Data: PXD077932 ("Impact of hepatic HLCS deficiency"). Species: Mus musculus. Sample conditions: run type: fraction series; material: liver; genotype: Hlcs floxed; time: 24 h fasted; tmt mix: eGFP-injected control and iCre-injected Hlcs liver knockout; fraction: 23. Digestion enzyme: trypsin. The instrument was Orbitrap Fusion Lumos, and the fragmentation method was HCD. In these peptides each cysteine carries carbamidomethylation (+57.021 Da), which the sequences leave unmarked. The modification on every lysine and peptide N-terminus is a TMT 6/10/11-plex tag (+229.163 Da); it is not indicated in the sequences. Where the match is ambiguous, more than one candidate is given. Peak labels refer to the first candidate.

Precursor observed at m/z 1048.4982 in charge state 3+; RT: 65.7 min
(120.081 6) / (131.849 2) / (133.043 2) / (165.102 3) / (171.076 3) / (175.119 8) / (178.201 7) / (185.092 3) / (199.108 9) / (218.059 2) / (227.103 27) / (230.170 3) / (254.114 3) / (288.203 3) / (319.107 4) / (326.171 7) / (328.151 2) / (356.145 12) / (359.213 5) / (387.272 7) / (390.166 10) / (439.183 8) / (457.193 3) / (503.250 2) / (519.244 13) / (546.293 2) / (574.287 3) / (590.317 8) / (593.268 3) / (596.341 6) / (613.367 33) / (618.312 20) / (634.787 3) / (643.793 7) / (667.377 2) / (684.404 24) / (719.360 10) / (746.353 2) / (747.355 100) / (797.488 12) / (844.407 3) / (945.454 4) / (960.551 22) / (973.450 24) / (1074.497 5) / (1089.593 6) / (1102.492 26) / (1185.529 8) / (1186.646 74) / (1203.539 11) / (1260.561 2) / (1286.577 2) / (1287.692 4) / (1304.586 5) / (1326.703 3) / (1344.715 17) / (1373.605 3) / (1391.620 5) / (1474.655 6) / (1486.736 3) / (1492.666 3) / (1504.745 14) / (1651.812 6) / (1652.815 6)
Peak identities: {"y1 +R": 175.119, "y2 +L": 288.203, "y3 +V": 387.272, "y5 +PE": 613.367, "y6 +A": 684.404, "y7 +L": 797.488, "y8 +Y": 960.551, "y9 +E": 1089.593, "y10 +P": 1186.646, "y11 +T": 1287.692, "y12 +G": 1344.715, "y13 +C": 1504.745, "y14 +F": 1651.812, "b1 +E": 359.213, "b2 +C": 519.244, "b3 +V": 618.312, "b4 +E": 747.355, "b5 +P": 844.407, "b6 +E": 973.450, "b7 +E": 1102.492, "b8 +T": 1203.539, "b9 +T": 1304.586, "b10 +S": 1391.620, "b11 +T": 1492.666, "y5-17": 596.341, "y6-17": 667.377, "y12-18": 1326.703, "y13-18": 1486.736, "b8-18": 1185.529, "b9-18": 1286.577, "b10-18": 1373.605, "b11-18": 1474.655, "a3": 590.317, "a4": 719.360, "a6": 945.454, "a7": 1074.497, "int(TP)": 199.108, "int(CG)": 218.059, "int(EP)": 227.103, "int(CGT)": 319.107, "int(VEP)": 326.171, "int(TPE)": 328.151, "int(EPE)": 356.145, "int(PEY)": 390.166, "int(PEET)": 457.193, "int(PEYL)": 503.250, "int(PEYLA)": 574.287, "F immonium": 120.081, "C(cam) immonium": 133.043, "intact tag": 230.170, "y14 M+1": 1652.815}
Rank 1: ECVEPEETTSTFCGTPEYLAPEVLR
Confidence: 99%
Elemental formula: C133[13C]4H212N31[15N]O48S2
Explained intensity: 93%
Cleavages seen: 23 of 24
Protein match: Serine/threonine-protein kinase Sgk2 (Sgk2, Q9QZS5)
Location: 183-207
Organism: Mus musculus
Residues whose order the peaks leave open: P21-E22